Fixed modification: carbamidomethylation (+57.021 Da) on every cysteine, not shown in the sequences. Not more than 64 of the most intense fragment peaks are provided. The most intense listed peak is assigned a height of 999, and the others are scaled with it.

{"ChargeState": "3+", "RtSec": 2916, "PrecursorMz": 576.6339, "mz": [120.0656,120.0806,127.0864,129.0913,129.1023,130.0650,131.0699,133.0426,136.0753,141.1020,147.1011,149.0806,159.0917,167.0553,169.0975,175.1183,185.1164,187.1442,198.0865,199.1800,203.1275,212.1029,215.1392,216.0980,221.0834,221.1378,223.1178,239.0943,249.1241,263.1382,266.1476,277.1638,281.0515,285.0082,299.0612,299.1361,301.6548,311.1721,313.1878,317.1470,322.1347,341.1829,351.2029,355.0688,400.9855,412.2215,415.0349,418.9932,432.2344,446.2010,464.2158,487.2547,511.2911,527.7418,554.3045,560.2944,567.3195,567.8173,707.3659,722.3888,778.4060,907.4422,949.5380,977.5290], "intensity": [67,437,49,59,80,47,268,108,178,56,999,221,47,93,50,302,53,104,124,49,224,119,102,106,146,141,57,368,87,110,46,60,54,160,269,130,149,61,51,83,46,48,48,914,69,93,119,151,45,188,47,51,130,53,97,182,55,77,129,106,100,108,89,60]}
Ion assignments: 120.0806 is F immonium | 159.0917 is W immonium | 175.1183 is y1 | 313.1878 is a4 | 341.1829 is b4 | 432.2344 is y3 | 511.2911 is b6 | 560.2944 is y5 | 707.3659 is y6 | 722.3888 is b8 | 778.4060 is y7 | 907.4422 is y8
Likeliest peptide: PSGVVAPNVEAFGAAWR
Probability correct: 0.99
Mods: none
Elemental formula: C79H118N22O22
Theoretical neutral mass: 1726.8791 Da
Precursor mass error: +0.4 ppm
Share of listed intensity explained: 19%
Cleavages seen: 9 of 16
Taxon: Mus musculus
Cleavage: one end was not made by the enzyme

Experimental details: The biological source of the sample is Mus musculus. Sample conditions: material: prostate tissue small extracellular vesicles; extract: ultracentrifugation with iodixanol density cushion. Proteins were subjected to digestion with trypsin. MS/MS on Q Exactive HF, fragmentation by HCD.